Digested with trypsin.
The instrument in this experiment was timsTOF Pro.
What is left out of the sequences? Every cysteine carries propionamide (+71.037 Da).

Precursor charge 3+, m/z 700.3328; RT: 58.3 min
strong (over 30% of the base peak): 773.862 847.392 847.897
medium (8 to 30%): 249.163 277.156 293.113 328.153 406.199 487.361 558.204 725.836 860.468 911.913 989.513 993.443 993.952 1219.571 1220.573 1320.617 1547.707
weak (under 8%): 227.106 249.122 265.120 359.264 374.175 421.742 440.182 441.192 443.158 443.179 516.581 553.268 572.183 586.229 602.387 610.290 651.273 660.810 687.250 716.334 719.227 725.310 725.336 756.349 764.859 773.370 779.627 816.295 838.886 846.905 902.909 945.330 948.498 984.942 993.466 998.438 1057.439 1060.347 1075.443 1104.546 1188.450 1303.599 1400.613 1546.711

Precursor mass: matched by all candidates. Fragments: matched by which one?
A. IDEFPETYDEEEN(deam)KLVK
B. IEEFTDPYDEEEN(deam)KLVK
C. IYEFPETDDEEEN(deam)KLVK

Best fit: C

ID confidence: 0.99
Ions assigned: 359.26 -> y3; 487.36 -> y4; 602.39 -> y5; 860.47 -> y7; 989.51 -> y8; 1104.55 -> y9; 1219.57 -> y10; 610.29 -> y10^2; 1320.62 -> y11; 660.81 -> y11^2; 725.34 -> y12^2; 1546.71 -> y13; 773.86 -> y13^2; 847.39 -> y14^2; 911.91 -> y15^2; 993.44 -> y16^2; 277.16 -> b2; 406.20 -> b3; 553.27 -> b4; 421.74 -> y7-H2O^2; 1303.60 -> y11-NH3; 716.33 -> y12-H2O^2; 764.86 -> y13-H2O^2; 838.89 -> y14-NH3^2; 902.91 -> y15-H2O^2; 984.94 -> y16-NH3^2; 249.16 -> a2; 265.12 -> internal-YE-CO; 293.11 -> internal-YE; 328.15 -> internal-PET; 440.18 -> internal-YEF; 443.18 -> internal-PETD; 558.20 -> internal-PETDD; 687.25 -> internal-PETDDE; 725.84 -> y12^2+i; 847.90 -> y14^2+i; 993.95 -> y16^2+i; 1220.57 -> y10+i